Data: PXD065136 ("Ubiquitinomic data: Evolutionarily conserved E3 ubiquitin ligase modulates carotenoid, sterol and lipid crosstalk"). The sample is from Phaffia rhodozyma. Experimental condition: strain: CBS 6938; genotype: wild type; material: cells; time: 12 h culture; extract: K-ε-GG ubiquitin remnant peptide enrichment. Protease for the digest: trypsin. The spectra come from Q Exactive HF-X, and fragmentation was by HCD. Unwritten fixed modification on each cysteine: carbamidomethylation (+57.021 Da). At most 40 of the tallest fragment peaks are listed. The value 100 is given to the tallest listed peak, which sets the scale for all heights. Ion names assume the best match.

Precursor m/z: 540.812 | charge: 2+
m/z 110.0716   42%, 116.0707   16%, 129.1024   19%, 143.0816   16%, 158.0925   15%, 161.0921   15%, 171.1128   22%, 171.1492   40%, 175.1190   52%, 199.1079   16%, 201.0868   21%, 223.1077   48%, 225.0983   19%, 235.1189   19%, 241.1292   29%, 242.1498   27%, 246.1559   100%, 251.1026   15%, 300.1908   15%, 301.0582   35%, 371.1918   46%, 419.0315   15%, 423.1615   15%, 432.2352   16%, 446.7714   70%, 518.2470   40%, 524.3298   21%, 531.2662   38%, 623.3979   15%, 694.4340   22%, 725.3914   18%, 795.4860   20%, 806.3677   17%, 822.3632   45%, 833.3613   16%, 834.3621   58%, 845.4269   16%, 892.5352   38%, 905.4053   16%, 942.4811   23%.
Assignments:
  175.1190 y1 +R
  524.3298 y4 +HLV
  623.3979 y5 +V
  694.4340 y6 +A
  795.4860 y7 +T
  892.5352 y8 +P
  446.7714 y8^2
  158.0925 y1-NH3
  161.0921 a2
  371.1918 int(TPTA)
  110.0716 H immonium
Ranking: {"STPTAVHLVR": 0.99}
Modifications: none | Formula: C47H81N15O14 | Theoretical neutral mass: 1079.6087 Da | Share of listed intensity explained: 31% | Cleavages seen: 6 of 9 | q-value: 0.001 | Protein: Chromodomain-helicase dna-binding protein (A0A0F7SMJ3) | Precursor neutral mass: 1079.609 Da